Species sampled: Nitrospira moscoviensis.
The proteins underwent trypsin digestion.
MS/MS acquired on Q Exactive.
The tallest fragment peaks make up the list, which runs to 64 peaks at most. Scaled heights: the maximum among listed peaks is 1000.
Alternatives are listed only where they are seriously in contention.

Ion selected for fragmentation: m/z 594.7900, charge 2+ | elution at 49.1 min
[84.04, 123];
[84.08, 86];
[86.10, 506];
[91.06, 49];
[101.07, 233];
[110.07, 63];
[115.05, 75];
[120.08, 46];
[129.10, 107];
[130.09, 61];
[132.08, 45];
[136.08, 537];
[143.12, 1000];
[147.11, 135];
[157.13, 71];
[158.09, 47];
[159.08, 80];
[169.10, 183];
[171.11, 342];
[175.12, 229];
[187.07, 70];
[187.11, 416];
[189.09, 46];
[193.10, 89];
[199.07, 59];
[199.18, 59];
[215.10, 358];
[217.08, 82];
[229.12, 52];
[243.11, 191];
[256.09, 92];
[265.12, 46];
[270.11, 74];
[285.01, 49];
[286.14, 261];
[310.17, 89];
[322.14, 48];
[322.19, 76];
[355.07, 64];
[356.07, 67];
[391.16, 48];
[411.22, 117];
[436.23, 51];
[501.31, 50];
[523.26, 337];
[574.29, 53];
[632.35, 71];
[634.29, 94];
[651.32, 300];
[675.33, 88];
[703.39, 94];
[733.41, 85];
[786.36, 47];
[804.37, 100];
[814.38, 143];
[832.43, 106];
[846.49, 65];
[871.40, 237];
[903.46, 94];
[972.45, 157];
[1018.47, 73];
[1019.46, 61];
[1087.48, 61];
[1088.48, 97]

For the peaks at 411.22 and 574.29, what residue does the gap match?
For a gap of 163.07, the match is tyrosine (Y), with residue mass 163.06.

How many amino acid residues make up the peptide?
It has 10 residues.

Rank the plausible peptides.
GLDVETYTYK (confidence 99%)

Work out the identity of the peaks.
147.11 y1 +K
310.17 y2 +Y
411.22 y3 +T
574.29 y4 +Y
675.33 y5 +T
804.37 y6 +E
1018.47 y8 +DV
171.11 b2 +GL
286.14 b3 +D
129.10 y1-H2O
130.09 y1-NH3
786.36 y6-H2O
143.12 a2
84.04 immonium E-H2O
84.08 immonium K-NH3
86.10 immonium L/I
136.08 immonium Y

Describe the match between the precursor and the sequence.
From the calculated m/z, 594.7928, an error of -4.7 ppm follows.